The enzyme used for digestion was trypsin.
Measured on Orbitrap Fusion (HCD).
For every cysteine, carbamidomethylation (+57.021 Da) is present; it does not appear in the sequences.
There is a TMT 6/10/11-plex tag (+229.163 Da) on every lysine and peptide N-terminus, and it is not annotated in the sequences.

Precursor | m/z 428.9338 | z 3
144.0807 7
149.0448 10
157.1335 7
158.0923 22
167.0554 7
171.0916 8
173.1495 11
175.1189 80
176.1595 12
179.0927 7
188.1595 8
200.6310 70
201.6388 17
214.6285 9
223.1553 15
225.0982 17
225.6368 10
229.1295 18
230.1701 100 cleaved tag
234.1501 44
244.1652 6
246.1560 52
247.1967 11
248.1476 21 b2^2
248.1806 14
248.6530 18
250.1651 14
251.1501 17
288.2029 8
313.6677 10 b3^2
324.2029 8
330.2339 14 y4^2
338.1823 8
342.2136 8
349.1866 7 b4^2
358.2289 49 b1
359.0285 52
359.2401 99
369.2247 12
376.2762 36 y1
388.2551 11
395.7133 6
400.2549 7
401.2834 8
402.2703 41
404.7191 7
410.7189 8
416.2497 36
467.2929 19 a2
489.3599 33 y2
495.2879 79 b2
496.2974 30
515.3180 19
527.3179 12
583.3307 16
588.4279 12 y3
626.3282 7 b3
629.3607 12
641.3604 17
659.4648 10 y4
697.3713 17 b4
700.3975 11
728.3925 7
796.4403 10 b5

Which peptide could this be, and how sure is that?
QHMAVLK
Assignment confidence: 99%